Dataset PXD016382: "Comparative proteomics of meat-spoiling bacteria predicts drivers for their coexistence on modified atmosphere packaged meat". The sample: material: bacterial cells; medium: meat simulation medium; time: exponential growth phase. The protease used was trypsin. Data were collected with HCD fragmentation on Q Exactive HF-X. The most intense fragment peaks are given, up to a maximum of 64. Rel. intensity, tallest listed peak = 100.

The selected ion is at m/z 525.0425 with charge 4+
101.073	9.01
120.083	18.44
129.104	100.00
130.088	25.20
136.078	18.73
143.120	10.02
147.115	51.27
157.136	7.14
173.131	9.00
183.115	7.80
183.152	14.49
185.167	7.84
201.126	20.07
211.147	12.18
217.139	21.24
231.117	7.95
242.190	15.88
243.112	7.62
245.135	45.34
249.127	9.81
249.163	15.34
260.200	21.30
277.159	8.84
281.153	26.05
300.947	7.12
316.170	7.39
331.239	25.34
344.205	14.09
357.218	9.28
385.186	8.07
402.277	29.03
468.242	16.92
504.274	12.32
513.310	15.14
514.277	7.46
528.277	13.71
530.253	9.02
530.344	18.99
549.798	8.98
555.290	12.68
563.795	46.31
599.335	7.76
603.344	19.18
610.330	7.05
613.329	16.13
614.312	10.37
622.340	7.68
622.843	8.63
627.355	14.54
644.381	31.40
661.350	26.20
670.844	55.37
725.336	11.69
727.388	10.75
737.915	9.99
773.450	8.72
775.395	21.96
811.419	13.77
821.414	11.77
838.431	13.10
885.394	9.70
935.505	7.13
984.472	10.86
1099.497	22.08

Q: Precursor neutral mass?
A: Evaluating 4 × (m/z − 1.00728) gives 2096.141 Da.

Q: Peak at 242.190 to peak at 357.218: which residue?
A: It works out to 115.028, which fits aspartate (D) (residue mass 115.027).

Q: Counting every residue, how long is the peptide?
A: The peptide has 19 residues.

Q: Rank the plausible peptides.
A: LKDYGPHPFAVDLNQAAIK, 0.99

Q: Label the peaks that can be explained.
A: imm(Q) = 101.073 | imm(F) = 120.083 | y1-H2O+ = 129.104 | y1-NH3+ = 130.088 | imm(Y) = 136.078 | y1+ = 147.115 | b2+ = 242.190 | int(NQ) = 243.112 | y2+ = 260.200 | int(PFA) = 316.170 | y3+ = 331.239 | b3+ = 357.218 | int(NQAA) = 385.186 | y4+ = 402.277 | y5-NH3+ = 513.310 | b9++ = 528.277 | b10++ = 563.795 | b11++ = 613.329 | y6-NH3+ = 627.355 | y6+ = 644.381 | b12++ = 670.844 | b13++ = 727.388 | b7+ = 811.419

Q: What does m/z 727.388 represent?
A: Peak m/z 727.388 -> b13++: the first 13 residues (LKDYGPHPFAVDL), charge 2+.

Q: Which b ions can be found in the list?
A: b2, b3, b7, b9, b10, b11, b12 and b13.

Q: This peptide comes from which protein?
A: Cupin type-2 domain-containing protein (C122C_0152, A0ABP2B971, Leuconostoc gasicomitatum), residues 8 to 26.